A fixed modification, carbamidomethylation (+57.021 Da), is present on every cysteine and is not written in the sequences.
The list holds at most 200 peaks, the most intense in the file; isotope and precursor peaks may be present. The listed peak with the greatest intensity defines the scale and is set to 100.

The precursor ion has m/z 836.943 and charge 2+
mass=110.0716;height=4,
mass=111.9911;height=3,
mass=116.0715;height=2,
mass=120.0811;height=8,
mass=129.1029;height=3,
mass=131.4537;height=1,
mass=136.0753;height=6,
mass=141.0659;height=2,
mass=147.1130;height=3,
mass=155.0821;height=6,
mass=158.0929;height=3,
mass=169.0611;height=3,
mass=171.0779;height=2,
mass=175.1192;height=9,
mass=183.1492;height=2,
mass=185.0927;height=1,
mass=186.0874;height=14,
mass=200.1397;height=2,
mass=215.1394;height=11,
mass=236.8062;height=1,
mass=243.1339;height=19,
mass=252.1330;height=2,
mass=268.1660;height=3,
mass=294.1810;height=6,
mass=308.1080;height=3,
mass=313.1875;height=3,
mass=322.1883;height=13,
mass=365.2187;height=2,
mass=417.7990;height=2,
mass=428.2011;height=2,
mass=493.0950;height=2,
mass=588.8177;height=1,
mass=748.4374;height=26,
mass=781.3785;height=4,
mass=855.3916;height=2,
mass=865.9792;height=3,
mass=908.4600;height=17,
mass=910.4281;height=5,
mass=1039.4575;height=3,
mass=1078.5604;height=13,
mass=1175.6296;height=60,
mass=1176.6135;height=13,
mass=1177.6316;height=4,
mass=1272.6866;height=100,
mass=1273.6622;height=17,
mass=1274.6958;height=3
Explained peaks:
175.12,y1 +R
748.44,y6
908.46,y7 +C
1078.56,y9 +GL
1175.63,y10 +P
1272.69,y11 +P
243.13,b2 +IE
158.09,y1-NH3
215.14,a2
155.08,internal PG
185.09,internal SP
252.13,internal PPG
268.17,internal PGL
365.22,internal PPGL
136.08,Y immonium
Candidates, best first:
1) IEASPPGLCPVYITR	99%
PTMs: only the fixed ones
Chemical formula: C75H121N19O22S
Monoisotopic mass: 1671.8654 Da
Share of listed intensity explained: 67%
Protein match: Glutamate synthase (NADPH) small subunit (TPE_2308, S5ZQ60)
Neutral mass: 1671.871 Da
Stretches of unproven order: I1-E2, A3-S4, G7-L8, P10-T14

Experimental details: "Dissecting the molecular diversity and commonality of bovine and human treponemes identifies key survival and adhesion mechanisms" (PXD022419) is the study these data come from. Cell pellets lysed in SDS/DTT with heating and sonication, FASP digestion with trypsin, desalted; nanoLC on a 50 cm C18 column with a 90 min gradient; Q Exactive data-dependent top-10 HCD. For digestion, trypsin was used. The spectra were recorded on Q Exactive.